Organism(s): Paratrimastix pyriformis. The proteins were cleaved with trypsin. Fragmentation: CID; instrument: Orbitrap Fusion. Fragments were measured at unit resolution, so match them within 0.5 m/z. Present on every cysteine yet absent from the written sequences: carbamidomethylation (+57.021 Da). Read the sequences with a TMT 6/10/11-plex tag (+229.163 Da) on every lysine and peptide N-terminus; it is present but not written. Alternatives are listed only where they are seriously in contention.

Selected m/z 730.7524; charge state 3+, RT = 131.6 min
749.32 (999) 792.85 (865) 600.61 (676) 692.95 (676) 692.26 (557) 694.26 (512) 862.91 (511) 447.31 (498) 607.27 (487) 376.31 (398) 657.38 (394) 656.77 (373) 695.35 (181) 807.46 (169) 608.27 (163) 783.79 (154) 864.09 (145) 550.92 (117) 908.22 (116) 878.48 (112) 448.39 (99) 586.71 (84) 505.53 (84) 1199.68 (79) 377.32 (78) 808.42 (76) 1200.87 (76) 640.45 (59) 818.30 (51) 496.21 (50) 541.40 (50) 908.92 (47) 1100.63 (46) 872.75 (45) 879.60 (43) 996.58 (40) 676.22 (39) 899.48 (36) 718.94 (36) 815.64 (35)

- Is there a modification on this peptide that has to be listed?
  None to report.

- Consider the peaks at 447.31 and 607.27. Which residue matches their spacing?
  A gap of 159.96 fits cysteine (C) with carbamidomethylation, residue mass 160.03.

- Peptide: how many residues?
  17 amino acid residues.

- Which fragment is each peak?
  376.31 (y1); 377.32 (y1 M+1); 447.31 (y2); 448.39 (y2 M+1); 496.21 (y7^2+); 541.40 (b3); 550.92 (b9^2+); 600.61 (b10^2+); 607.27 (y3); 608.27 (y3 M+1); 640.45 (b4); 657.38 (b11^2+); 692.26 (b12^2+); 694.26 (y4); 695.35 (y4 M+1); 718.94 (y11^2+); 749.32 (b13^2+); 792.85 (b14^2+); 807.46 (y5); 808.42 (y5 M+1); 872.75 (b15^2+); 878.48 (y6); 879.60 (y6 M+1); 908.22 (b16^2+); 1100.63 (b9); 1199.68 (b10)

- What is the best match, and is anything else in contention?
  VLVVGGECGVLALSCAK
Confidence in the match: secure
Other possibilities: none